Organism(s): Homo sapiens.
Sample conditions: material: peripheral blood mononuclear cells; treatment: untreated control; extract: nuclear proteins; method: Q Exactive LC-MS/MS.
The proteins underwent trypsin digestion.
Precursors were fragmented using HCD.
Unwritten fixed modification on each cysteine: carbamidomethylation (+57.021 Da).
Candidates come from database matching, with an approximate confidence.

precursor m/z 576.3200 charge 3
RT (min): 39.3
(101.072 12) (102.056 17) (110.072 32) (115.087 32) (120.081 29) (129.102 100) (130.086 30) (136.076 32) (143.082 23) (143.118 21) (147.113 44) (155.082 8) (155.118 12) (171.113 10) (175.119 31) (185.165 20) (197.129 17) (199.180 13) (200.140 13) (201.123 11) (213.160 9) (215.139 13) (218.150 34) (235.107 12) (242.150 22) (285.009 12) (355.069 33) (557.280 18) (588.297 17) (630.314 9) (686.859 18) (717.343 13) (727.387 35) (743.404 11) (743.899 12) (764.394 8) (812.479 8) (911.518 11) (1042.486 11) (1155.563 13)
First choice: AAVLLEQERQ[Deamidated]QEIAK
Match confidence: 30%
Close rivals: AAVLLEQERQQ[Deamidated]EIAK, probability 30%; AAVLLEQ[Deamidated]ERQQEIAK, probability 25%
Neutral mass: 1725.938 Da
Ions assigned (best match): 101.072 imm(Q), 102.056 imm(E), 115.087 a2+, 129.102 y1-H2O+, 130.086 y1-NH3+, 143.082 b2+, 147.113 y1+, 200.140 y2-H2O+, 201.123 y2-NH3+, 218.150 y2+, 242.150 b3+, 557.280 y9-NH3++, 630.314 y10++, 686.859 y11++, 743.404 y12++, 743.899 y12++ isotope